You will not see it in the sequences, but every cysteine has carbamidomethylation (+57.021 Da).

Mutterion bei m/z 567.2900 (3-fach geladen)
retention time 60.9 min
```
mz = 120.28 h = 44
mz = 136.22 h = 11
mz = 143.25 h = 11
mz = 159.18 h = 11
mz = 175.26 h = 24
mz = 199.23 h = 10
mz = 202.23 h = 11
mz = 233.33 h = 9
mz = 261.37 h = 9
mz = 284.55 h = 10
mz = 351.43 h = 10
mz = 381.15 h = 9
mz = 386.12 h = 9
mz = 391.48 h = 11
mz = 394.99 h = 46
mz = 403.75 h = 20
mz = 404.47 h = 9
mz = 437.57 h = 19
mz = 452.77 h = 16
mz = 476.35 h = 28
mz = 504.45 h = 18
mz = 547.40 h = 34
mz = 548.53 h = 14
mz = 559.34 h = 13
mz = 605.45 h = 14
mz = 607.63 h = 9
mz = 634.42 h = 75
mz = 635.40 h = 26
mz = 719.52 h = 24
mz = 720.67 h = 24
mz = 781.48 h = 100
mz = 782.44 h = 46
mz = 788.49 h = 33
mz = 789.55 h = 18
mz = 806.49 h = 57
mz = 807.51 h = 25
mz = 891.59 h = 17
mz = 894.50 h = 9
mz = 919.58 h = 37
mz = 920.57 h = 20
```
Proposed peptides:
#1 RLYATNSLFSAWDR [0.99]
PTMs: none
Formula: C77H114N22O22
Calculated monoisotopic mass: 1698.8478 Da
Precursor error: +0.2 ppm
Matched intensity: 78%
Bond coverage: 9 of 13
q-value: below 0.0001
Fragment ions: 120.28 -> imm. F, 136.22 -> imm. Y, 159.18 -> imm. W, 175.26 -> y1, 391.48 -> y6++, 394.99 -> b7-H2O++, 403.75 -> b7++, 476.35 -> y3, 504.45 -> b4, 547.40 -> y4, 605.45 -> b5, 634.42 -> y5, 635.40 -> y5 13C, 719.52 -> b6, 781.48 -> y6, 782.44 -> y6 13C, 788.49 -> b7-H2O, 789.55 -> b7-H2O 13C, 806.49 -> b7, 807.51 -> b7 13C, 894.50 -> y7, 919.58 -> b8, 920.57 -> b8 13C

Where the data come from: Organism(s): Arabidopsis thaliana. The sample: material: seedlings; time: 10 days old. Digestion was done with trypsin. Run on Orbitrap Fusion. Fragment m/z values are accurate only to about 0.5.